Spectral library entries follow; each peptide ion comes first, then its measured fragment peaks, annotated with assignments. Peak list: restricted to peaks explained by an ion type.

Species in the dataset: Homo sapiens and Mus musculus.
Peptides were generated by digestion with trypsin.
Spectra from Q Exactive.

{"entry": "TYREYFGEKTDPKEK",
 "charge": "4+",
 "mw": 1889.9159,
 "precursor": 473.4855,
 "mz": [136.075,147.113,237.123,242.150,242.646,251.154,258.145,276.155,337.186,345.179,355.197,359.195,386.238,404.250,462.240,501.305,533.245,597.305,686.809,695.815,713.326,717.385,860.396,917.419,1018.472,1046.466],
 "ab": [0.19,0.18,0.10,0.18,0.08,1.00,0.17,0.10,0.05,0.07,0.07,0.06,0.06,0.21,0.07,0.17,0.13,0.06,0.11,0.33,0.10,0.06,0.06,0.07,0.05,0.20],
 "label": ["imm Y","y1","a2","y4-H2O++","y4-NH3++","y4++","y2-H2O","y2","internal PKE-H2O","internal KTD","internal PKE","y6++","y3-H2O","y3","internal FGEK","y4","b4-NH3","y14+++","b11-H2O++","b11++","b5","y6","b6","b7","a8","b8"]}
Probability correct: 99%

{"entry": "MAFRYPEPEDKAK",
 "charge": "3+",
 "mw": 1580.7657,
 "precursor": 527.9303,
 "mz": [120.081,129.102,130.086,136.076,147.113,175.090,200.139,201.123,203.085,218.150,342.129,344.186,346.243,375.213,461.274,470.224,506.259,590.318,608.297,616.808,669.320,681.350,687.367,690.358,716.865,725.869,867.416,895.416],
 "ab": [0.10,1.00,0.10,0.16,0.14,0.24,0.07,0.13,0.08,0.07,0.07,0.18,0.07,0.04,0.03,0.06,0.05,0.07,0.03,0.03,0.10,0.04,0.30,0.24,0.09,0.35,0.04,0.10],
 "label": ["imm F","y1-H2O","y1-NH3","imm Y","y1","a2","y2-H2O","y2-NH3","b2","y2","internal PED","y6++","y3","internal AFR","y4","internal PEDK","b4","y5","y10-NH3++","y10++","b5","y11-H2O++","y6","y11++","y12-H2O++","y12++","a7","b7"]}
Probability correct: 99%

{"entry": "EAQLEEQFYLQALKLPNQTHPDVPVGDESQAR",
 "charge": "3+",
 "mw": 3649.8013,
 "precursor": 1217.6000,
 "mz": [311.134,329.144,414.235,424.217,442.228,461.246,500.232,553.259,571.267,590.289,682.304,694.830,700.311,703.837,762.341,810.367,828.372,923.937,957.434,958.454,975.449,980.479,1044.522,1045.030,1057.524,1101.083,1136.586,1138.528,1139.522,1174.587,1183.112,1191.606,1192.094,1192.600,1200.615,1211.613,1211.936,1251.595,1257.151,1257.659,1269.603,1297.631,1338.694,1339.190,1379.665,1406.679,1412.216,1412.728,1433.650,1450.686,1476.262,1531.751,1540.768,1541.274,1596.789,1786.927,1787.926,1804.939,1805.948,1846.848,1847.867,1959.965],
 "ab": [0.23,0.30,0.06,0.12,0.13,0.08,0.06,0.10,0.16,0.26,0.07,0.09,0.10,0.10,0.08,0.06,0.13,0.52,0.11,0.53,0.16,0.31,0.18,0.29,0.38,0.17,0.27,0.10,0.12,0.05,0.16,0.11,0.19,0.31,0.25,0.12,0.50,0.11,0.14,0.40,1.00,0.08,0.19,0.48,0.06,0.08,0.20,0.41,0.07,0.09,0.06,0.10,0.10,0.25,0.12,0.07,0.08,0.14,0.24,0.20,0.28,0.07],
 "label": ["b3-H2O","b3","a4","b4-H2O","b4","y4","internal QLEE","b5-H2O","b5","y5","b6-H2O","y13-H2O++","b6","y13++","y7","b7-H2O","b7","y17++","b8-H2O","y9","b8","y18++","y19++","y19++ isotope","y10","y20++","y21++","b9","b9 isotope","y31+++","b20-NH3++","b20++","y22-NH3++","y22-NH3++ isotope","y22++","parent-H2O+++","parent-NH3+++","b10","y23++","y23++ isotope","y12","b22++","y24++","y24++ isotope","b11","y13","y25++","y25++ isotope","b12-NH3","b12","y26++","y27-H2O++","y27++","y27++ isotope","y28-NH3++","b15-H2O","b15-NH3","b15","b15 isotope","y17","y17 isotope","y18"]}
Probability correct: 90%

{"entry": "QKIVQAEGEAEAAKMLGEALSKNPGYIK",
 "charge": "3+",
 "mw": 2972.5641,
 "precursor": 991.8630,
 "mz": [228.133,239.150,240.133,257.160,260.196,352.234,353.217,370.244,451.302,452.286,469.312,577.334,579.358,580.345,597.373,651.381,691.377,779.435,780.430,783.901,784.396,792.906,797.449,819.472,824.957,840.451,840.945,849.444,849.950,895.992,906.503,949.169,965.515,969.494,985.868,986.192,996.031,996.534,1019.590,1025.531,1036.555,1060.544,1089.067,1090.616,1153.593,1166.576,1180.589,1183.598,1189.107,1219.674,1236.609,1237.613,1244.629,1253.142,1276.687,1294.162,1302.677,1307.664,1308.651,1325.666,1349.168,1359.212,1389.779,1520.807,1648.889,1719.943],
 "ab": [0.03,0.30,0.27,0.12,0.05,0.06,0.12,0.36,0.07,0.13,0.11,0.34,0.05,0.06,0.04,0.05,0.16,0.04,0.05,0.05,0.09,0.05,0.04,0.08,0.03,0.04,0.06,0.03,0.04,0.04,0.19,0.04,0.09,0.04,0.37,1.00,0.06,0.08,0.14,0.04,0.04,0.03,0.20,0.16,0.15,0.05,0.05,0.04,0.30,0.08,0.04,0.04,0.19,0.28,0.34,0.06,0.37,0.05,0.08,0.08,0.04,0.27,0.19,0.19,0.05,0.03],
 "label": ["internal VQ","b2-H2O","b2-NH3","b2","y2","b3-H2O","b3-NH3","b3","b4-H2O","b4-NH3","b4","y5","b5-H2O","b5-NH3","b5","b6-NH3","y6","b7-H2O","b7-NH3","b15-H2O++","b15-NH3++","b15++","b7","y7","y15++","b16-H2O++","b16-NH3++","b16++","b16++ isotope","y17++","y8","y27+++","b9-H2O","b19-NH3++","parent-H2O+++","parent-NH3+++","y19++","y19++ isotope","y9","b20-H2O++","b10-H2O","y20++","y21++","y10","y22++","b11-NH3","y23-NH3++","b11","y23++","y11","b12-H2O","b12-NH3","y24-NH3++","y24++","y12","y25-NH3++","y25++","b13-H2O","b13-NH3","b13","b26-NH3++","y26++","y13","y14","y15","y16"]}
Probability correct: 99%